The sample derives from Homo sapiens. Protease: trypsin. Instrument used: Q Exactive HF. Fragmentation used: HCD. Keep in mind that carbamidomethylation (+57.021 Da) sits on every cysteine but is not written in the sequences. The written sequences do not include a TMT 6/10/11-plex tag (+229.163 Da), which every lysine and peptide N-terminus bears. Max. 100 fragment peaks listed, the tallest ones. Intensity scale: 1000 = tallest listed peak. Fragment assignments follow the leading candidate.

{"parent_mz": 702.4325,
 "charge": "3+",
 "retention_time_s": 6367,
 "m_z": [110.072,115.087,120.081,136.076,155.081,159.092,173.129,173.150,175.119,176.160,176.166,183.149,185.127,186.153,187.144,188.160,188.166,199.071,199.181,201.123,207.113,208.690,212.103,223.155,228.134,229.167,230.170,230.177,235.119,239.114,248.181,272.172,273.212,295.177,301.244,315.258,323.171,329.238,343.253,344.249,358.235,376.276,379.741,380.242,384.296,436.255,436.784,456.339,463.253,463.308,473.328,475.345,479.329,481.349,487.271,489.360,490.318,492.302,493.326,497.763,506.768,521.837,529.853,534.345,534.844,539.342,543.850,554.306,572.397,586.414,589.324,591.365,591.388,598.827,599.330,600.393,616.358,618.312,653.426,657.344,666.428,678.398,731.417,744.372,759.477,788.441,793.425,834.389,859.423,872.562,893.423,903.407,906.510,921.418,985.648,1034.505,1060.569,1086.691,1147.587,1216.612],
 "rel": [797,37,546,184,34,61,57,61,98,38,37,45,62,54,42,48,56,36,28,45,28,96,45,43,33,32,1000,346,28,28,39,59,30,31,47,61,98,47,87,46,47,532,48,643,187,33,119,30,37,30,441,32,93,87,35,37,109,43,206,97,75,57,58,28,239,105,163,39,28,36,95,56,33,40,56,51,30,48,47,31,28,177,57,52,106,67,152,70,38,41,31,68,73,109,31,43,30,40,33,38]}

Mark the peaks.
376.276: y1 +K, 490.318: y2 +N, 591.365: y3 +T, 678.398: y4 +S, 793.425: y5 +N[+0.9840], 906.510: y6 +L, 731.417: y11++, 759.477: b3 +KGD, 380.242: b3++, 872.562: b4 +I, 436.784: b4++, 985.648: b5 +L, 493.326: b5++, 1086.691: b6 +T, 543.850: b6++, 600.393: b7++ +L, 534.844: b6-H2O++, 591.388: b7-H2O++, 230.170: cleaved tag

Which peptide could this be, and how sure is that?
KGDILTLLN[+0.9840]STNK (99%)

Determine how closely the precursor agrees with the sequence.
The computed m/z is 702.4310; the error is therefore +2.1 ppm.